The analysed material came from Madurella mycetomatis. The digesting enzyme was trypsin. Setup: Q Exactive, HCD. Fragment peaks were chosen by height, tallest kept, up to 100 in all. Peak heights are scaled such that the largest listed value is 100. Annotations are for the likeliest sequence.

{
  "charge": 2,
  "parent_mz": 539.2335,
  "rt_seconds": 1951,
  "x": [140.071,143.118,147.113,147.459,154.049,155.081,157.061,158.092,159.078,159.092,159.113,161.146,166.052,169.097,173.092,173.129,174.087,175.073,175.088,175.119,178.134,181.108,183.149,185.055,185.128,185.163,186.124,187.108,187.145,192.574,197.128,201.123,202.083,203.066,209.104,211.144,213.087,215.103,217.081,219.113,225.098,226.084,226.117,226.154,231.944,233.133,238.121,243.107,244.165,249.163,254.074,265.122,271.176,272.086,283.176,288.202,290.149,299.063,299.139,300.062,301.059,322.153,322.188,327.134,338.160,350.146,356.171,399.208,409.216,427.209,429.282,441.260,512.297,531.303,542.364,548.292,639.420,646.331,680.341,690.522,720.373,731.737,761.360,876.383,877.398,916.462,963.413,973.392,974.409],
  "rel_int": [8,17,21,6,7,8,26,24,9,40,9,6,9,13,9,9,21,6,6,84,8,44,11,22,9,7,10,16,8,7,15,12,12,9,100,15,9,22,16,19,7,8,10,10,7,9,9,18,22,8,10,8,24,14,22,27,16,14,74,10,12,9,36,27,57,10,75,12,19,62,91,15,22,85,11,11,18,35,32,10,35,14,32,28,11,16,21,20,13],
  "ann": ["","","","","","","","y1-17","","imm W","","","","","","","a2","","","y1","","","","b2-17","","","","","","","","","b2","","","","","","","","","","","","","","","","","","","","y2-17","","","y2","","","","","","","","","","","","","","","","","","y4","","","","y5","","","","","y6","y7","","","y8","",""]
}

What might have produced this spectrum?
NSDDDGWLR 99%